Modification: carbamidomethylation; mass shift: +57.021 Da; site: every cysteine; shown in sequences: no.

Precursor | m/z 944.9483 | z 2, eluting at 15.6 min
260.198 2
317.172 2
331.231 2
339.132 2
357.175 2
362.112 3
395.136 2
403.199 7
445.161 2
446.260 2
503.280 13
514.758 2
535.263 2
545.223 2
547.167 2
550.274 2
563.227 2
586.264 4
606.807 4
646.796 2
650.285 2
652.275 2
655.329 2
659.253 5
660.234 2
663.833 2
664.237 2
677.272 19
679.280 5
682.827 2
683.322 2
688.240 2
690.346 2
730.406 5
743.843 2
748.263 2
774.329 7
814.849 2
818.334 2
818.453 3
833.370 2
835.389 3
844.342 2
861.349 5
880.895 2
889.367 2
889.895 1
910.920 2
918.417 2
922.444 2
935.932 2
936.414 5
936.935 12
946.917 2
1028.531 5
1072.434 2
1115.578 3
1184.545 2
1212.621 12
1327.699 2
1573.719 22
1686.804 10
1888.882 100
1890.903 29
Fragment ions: 331.231 [y3]; 357.175 [GDLA internal]; 362.112 [SCN internal]; 403.199 [b4]; 446.260 [y4]; 503.280 [y5]; 545.223 [b5-18]; 563.227 [b5]; 606.807 [y12^2+]; 655.329 [y13-17^2+]; 659.253 [b6-18]; 663.833 [y13^2+]; 677.272 [b6]; 730.406 [y7]; 743.843 [y14^2+]; 774.329 [b7]; 835.389 [y16-17^2+]; 844.342 [b8-17]; 861.349 [b8]; 935.932 [prec-18^2+]; 1028.531 [y10]; 1072.434 [b10]; 1115.578 [y11]; 1212.621 [y12]; 1573.719 [y15]; 1686.804 [y16]; 1888.882 [prec]
Sequence: AMISCNPSPNSNLGDLAK
Certainty: 99%
Next best: none
Chemical formula: C77H129N23O28S2
Mass error: +0.1 ppm
Matched intensity: 68%
Cleavages seen: 12 of 17
Source protein: Acriflavin resistance protein (Amuc_1059, B2UR00)

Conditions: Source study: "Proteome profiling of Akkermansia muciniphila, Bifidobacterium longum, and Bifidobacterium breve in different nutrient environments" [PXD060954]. The analysed material came from Akkermansia muciniphila ATCC BAA-835. The enzyme used for digestion was trypsin. Instrument = timsTOF Pro.